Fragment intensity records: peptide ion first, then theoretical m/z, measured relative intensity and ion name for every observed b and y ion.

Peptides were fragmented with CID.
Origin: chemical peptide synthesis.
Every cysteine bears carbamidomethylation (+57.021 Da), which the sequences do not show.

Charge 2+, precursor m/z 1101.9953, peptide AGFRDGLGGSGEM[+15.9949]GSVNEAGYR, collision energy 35
466.241	16.7 (y4)
547.262	83.3 (b5)
1037.966	33.3 (y20++)
1656.728	100.0 (y17)
1737.750	16.7 (b18)

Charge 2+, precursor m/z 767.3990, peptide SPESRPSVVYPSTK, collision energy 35
248.160	4.0 (y2)
335.193	3.0 (y3)
432.245	40.0 (y4)
470.248	2.0 (b9++)
551.780	3.0 (b10++)
557.268	9.0 (b5)
595.309	18.0 (y5)
600.306	3.0 (b11++)
610.835	24.0 (y11++)
675.357	7.0 (y12++)
694.377	8.0 (y6)
723.883	5.0 (y13++)
741.353	3.0 (b7)
840.421	8.0 (b8)
939.489	37.0 (b9)
977.530	14.0 (y9)
1102.553	100.0 (b10)
1220.663	3.0 (y11)
1286.638	6.0 (b12)
1387.685	5.0 (b13)

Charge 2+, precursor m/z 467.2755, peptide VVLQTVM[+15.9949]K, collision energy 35
147.113	2.0 (y1)
199.144	32.0 (b2)
294.148	3.0 (y2)
312.228	6.0 (b3)
368.207	24.0 (y6++)
393.217	4.0 (y3)
417.741	4.0 (y7++)
440.287	6.0 (b4)
494.264	13.0 (y4)
541.334	2.0 (b5)
622.323	21.0 (y5)
640.403	1.0 (b6)
735.407	100.0 (y6)
787.438	5.0 (b7)
834.475	4.0 (y7)

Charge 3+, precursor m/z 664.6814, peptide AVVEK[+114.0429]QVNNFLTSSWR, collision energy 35
270.181	6.0 (b3)
318.659	3.0 (y5++)
361.198	9.0 (y2)
375.201	4.0 (y6++)
385.214	3.0 (b6++)
399.224	8.0 (b4)
448.230	17.0 (y3)
491.769	4.0 (b8++)
505.756	1.0 (y8++)
535.262	34.0 (y4)
548.791	13.0 (b9++)
562.778	16.0 (y9++)
612.312	13.0 (y10++)
622.325	61.0 (b10++)
636.310	100.0 (y5)
641.362	11.0 (b5)
676.341	3.0 (y11++)
678.867	17.0 (b11++)
729.391	23.0 (b12++)
749.394	55.0 (y6)
769.420	10.0 (b6)
772.907	5.0 (b13++)
797.410	18.0 (y12++)
816.423	6.0 (b14++)
861.932	9.0 (y13++)
868.489	13.0 (b7)
896.462	12.0 (y7)
909.463	1.0 (b15++)
911.466	26.0 (y14++)
982.532	5.0 (b8)
1010.505	4.0 (y8)
1096.575	4.0 (b9)
1124.548	2.0 (y9)
1243.643	2.0 (b10)

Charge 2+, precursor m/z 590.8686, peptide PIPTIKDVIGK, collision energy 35
211.144	3.0 (b2)
266.160	1.0 (y5++)
317.218	6.0 (y3)
416.287	2.0 (y4)
432.763	1.0 (b8++)
485.800	100.0 (y9++)
522.329	1.0 (b5)
531.314	1.0 (y5)
542.342	2.0 (y10++)
659.409	2.0 (y6)
765.451	2.0 (b7)
772.493	1.0 (y7)
864.519	5.0 (b8)
970.593	30.0 (y9)
977.603	1.0 (b9)

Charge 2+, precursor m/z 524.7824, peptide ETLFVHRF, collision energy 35
166.086	13.3 (y1)
322.187	26.7 (y2)
344.182	6.7 (b3)
353.195	13.3 (y5++)
409.737	40.0 (y6++)
442.243	100.0 (b7++)
459.246	73.3 (y3)
460.261	33.3 (y7++)
491.250	6.7 (b4)
558.315	60.0 (y4)
705.383	46.7 (y5)
727.377	6.7 (b6)
818.467	13.3 (y6)
883.478	6.7 (b7)

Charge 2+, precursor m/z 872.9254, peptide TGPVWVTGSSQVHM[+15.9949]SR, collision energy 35
262.151	3.3 (y2)
355.198	4.3 (b4)
409.186	8.7 (y3)
541.277	14.1 (b5)
546.245	29.3 (y4)
553.256	4.3 (y10++)
640.345	23.9 (b6)
645.314	12.0 (y5)
668.836	1.1 (b13++)
695.830	28.3 (y12++)
741.393	10.9 (b7)
742.354	2.2 (b14++)
773.372	12.0 (y6)
793.891	26.1 (y14++)
798.414	5.4 (b8)
822.402	6.5 (y15++)
860.404	14.1 (y7)
885.446	2.2 (b9)
947.436	17.4 (y8)
972.479	2.2 (b10)
1004.458	62.0 (y9)
1100.537	5.4 (b11)
1105.505	100.0 (y10)
1199.605	18.5 (b12)
1204.574	58.7 (y11)
1336.664	13.0 (b13)
1390.653	26.1 (y12)
1483.700	7.6 (b14)
1570.732	3.3 (b15)

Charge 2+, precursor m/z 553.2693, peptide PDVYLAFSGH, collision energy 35
213.087	47.0 (b2)
300.130	16.0 (y3)
312.155	44.0 (b3)
397.695	2.0 (y7++)
447.199	79.0 (y4)
475.219	31.0 (b4)
504.743	4.0 (y9++)
518.236	100.0 (y5)
588.303	36.0 (b5)
631.320	79.0 (y6)
659.340	36.0 (b6)
794.383	87.0 (y7)
806.408	14.0 (b7)
893.440	56.0 (b8)
950.462	3.0 (b9)
1008.479	22.0 (y9)

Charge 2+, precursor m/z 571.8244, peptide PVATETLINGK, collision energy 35
197.128	13.0 (b2)
204.134	2.0 (y2)
268.166	10.0 (b3)
318.177	9.0 (y3)
369.213	5.0 (b4)
431.261	10.0 (y4)
498.256	8.0 (b5)
544.345	8.0 (y5)
599.304	2.0 (b6)
645.393	18.0 (y6)
712.388	5.0 (b7)
774.436	17.0 (y7)
825.472	5.0 (b8)
875.483	30.0 (y8)
939.515	2.0 (b9)
946.520	100.0 (y9)
1045.589	7.0 (y10)

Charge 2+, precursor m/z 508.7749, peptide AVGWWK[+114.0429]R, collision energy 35
171.113	9.0 (b2)
175.119	4.0 (y1)
228.134	3.0 (b3)
395.211	10.0 (y4++)
414.214	15.0 (b4)
417.257	17.0 (y2)
423.722	100.0 (y5++)
473.256	16.0 (y6++)
600.293	4.0 (b5)
603.336	66.0 (y3)
789.415	9.0 (y4)
842.431	9.0 (b6)
846.437	58.0 (y5)

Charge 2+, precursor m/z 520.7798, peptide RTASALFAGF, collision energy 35
166.086	36.0 (y1)
223.108	54.0 (y2)
294.145	36.0 (y3)
329.193	4.0 (b3)
374.211	10.0 (b7++)
409.730	46.0 (b8++)
416.225	2.0 (b4)
438.240	70.0 (b9++)
441.213	36.0 (y4)
487.262	9.0 (b5)
554.297	7.0 (y5)
600.346	47.0 (b6)
625.334	1.0 (y6)
712.366	2.0 (y7)
747.415	72.0 (b7)
818.452	100.0 (b8)
875.473	60.0 (b9)

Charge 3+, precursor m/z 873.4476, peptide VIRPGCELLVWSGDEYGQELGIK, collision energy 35
317.218	7.1 (y3)
342.187	7.1 (b6++)
369.261	2.4 (b3)
372.716	4.8 (y7++)
430.302	7.1 (y4)
463.250	7.1 (b8++)
518.769	2.4 (y9++)
519.792	7.1 (b9++)
559.345	7.1 (y5)
569.326	21.4 (b10++)
604.793	11.9 (y11++)
648.309	11.9 (y12++)
662.366	26.2 (b11++)
683.366	7.1 (b6)
687.404	16.7 (y6)
705.882	42.8 (b12++)
734.392	14.3 (b13++)
741.349	35.7 (y13++)
744.425	45.2 (y7)
790.883	11.9 (y14++)
791.906	21.4 (b14++)
812.408	11.9 (b7)
847.425	35.7 (y15++)
856.427	100.0 (b15++)
903.967	4.8 (y16++)
907.488	21.4 (y8)
925.492	9.5 (b8)
937.959	14.3 (b16++)
966.470	9.5 (b17++)
968.489	4.8 (y17++)
1030.499	16.7 (b18++)
1036.531	14.3 (y9)
1038.576	19.0 (b9)
1048.504	4.8 (y18++)
1077.015	4.8 (y19++)
1095.020	16.7 (b19++)
1125.541	9.5 (y20++)
1137.645	33.3 (b10)
1151.558	61.9 (y10)
1180.073	11.9 (b21++)
1203.592	11.9 (y21++)
1208.579	26.2 (y11)
1236.615	38.1 (b22++)
1295.611	16.7 (y12)
1323.724	7.1 (b11)
1481.691	9.5 (y13)

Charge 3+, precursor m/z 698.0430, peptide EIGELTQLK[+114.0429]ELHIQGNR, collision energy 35
243.134	4.0 (b2)
300.155	7.0 (b3)
346.183	3.0 (y3)
362.696	7.0 (y6++)
419.238	14.0 (y7++)
429.198	2.0 (b4)
474.242	8.0 (y4)
483.759	11.0 (y8++)
542.282	4.0 (b5)
587.326	7.0 (y5)
604.828	32.0 (y9++)
628.330	1.0 (b10++)
643.330	2.0 (b6)
661.370	19.0 (y10++)
684.872	3.0 (b11++)
724.385	5.0 (y6)
725.400	24.0 (y11++)
753.402	3.0 (b12++)
771.388	2.0 (b7)
775.924	100.0 (y12++)
809.944	3.0 (b13++)
832.466	43.0 (y13++)
837.469	4.0 (y7)
873.973	2.0 (b14++)
884.472	3.0 (b8)
896.987	9.0 (y14++)
902.484	2.0 (b15++)
925.498	57.0 (y15++)
959.505	2.0 (b16++)
966.512	3.0 (y8)
982.040	7.0 (y16++)

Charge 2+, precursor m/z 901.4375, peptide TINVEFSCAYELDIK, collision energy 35
260.197	2.0 (y2)
329.182	9.0 (b3)
375.224	20.0 (y3)
426.229	3.0 (y7++)
428.250	13.0 (b4)
488.308	18.0 (y4)
506.244	1.0 (y8++)
549.760	3.0 (y9++)
557.293	12.0 (b5)
617.350	31.0 (y5)
623.295	3.0 (y10++)
687.816	9.0 (y11++)
704.361	15.0 (b6)
737.350	7.0 (y12++)
780.414	32.0 (y6)
791.393	12.0 (b7)
794.372	41.0 (y13++)
850.914	11.0 (y14++)
851.451	27.0 (y7)
951.424	6.0 (b8)
1011.482	41.0 (y8)
1022.461	10.0 (b9)
1098.514	87.0 (y9)
1185.525	10.0 (b10)
1245.582	100.0 (y10)
1314.567	15.0 (b11)
1374.625	84.0 (y11)
1427.651	13.0 (b12)
1473.693	16.0 (y12)
1542.678	12.0 (b13)
1587.736	19.0 (y13)
1655.762	11.0 (b14)